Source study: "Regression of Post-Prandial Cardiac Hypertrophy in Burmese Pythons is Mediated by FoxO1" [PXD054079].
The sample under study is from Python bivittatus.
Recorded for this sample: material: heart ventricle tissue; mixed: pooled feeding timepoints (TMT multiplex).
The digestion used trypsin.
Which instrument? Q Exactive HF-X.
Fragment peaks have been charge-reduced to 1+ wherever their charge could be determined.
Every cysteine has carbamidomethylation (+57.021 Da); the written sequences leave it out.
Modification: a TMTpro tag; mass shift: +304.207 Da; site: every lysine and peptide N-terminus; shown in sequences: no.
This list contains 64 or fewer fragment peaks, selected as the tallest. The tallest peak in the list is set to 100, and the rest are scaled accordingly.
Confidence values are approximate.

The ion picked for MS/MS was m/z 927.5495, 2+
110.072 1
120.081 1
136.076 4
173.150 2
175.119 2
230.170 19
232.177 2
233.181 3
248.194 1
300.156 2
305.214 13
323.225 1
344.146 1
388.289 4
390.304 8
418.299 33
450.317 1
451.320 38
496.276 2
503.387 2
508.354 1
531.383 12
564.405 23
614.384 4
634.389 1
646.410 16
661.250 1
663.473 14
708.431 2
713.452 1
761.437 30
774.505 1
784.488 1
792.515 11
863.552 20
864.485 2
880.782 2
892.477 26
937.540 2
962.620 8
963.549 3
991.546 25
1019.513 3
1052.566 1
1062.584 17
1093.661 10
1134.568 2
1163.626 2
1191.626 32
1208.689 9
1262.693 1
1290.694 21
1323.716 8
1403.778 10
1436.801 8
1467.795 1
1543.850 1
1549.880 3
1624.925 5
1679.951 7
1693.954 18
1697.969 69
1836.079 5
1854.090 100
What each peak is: 451.320 y1+ +K; 564.405 y2+ +L; 663.473 y3+ +V; 792.515 y4+ +Q[+0.9840]; 863.552 y5+ +A; 962.620 y6+ +V; 1093.661 y7+ +M; 1208.689 y8+ +D; 1323.716 y9+ +D; 1436.801 y10+ +I; 418.299 b1+ +L; 531.383 b2+ +I; 646.410 b3+ +D; 761.437 b4+ +D; 892.477 b5+ +M; 991.546 b6+ +V; 1062.584 b7+ +A; 1191.626 b8+ +Q[+0.9840]; 1290.694 b9+ +V; 1403.778 b10+ +L; 774.505 y4-H2O+; 390.304 a1+; 503.387 a2+; 864.485 a5+; 963.549 a6+; 1163.626 a8+; 1262.693 a9+; 1854.090 precursor+; 300.156 internal VAQ[+0.9840]; 344.146 internal IDD; 305.214 whole tag
Call: LIDDMVAQ[+0.9840]VLK
ID confidence: 99%
Modifications: deamidation on Q8
Elemental formula: C71[13C]14H146N14[15N]4O24S
Calculated mass: 1853.0829 Da
Share of listed intensity explained: 74%
Backbone bonds with an ion: 10 of 10
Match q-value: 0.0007
Stretches of unproven order: none